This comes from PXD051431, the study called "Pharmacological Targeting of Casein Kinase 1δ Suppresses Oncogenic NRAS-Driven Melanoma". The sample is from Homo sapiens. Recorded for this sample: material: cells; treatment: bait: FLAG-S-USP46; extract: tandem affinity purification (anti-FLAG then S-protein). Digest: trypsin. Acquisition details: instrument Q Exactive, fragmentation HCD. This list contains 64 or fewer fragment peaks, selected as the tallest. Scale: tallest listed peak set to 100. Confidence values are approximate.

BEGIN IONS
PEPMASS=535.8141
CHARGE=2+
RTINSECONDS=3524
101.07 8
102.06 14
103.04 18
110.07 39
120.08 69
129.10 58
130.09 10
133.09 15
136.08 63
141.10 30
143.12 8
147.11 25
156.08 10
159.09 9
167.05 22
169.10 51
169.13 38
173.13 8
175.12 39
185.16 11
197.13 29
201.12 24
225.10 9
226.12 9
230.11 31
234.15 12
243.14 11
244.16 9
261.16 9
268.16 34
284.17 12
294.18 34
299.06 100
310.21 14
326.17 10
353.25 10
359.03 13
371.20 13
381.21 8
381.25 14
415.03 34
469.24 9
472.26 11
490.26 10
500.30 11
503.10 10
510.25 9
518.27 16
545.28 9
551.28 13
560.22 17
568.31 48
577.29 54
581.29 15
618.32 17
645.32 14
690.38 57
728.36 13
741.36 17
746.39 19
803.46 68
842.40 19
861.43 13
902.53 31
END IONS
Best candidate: APVLLSSLDR, very strong, 99%
Modified residues: none | Mass error: +0.5 ppm | Taxon: Homo sapiens | Precursor neutral mass: 1069.614 Da
Assignments: 141.10 a2; 169.10 b2; 175.12 y1; 268.16 b3; 310.21 int. PVL; 490.26 y4; 577.29 y5; 690.38 y6; 803.46 y7; 902.53 y8
Probable co-eluting peptide: ARPFPDGLAEDIDKGEVSAR [z=4] - 472.26 b4; 618.32 y6; 741.36 b7; 861.43 y8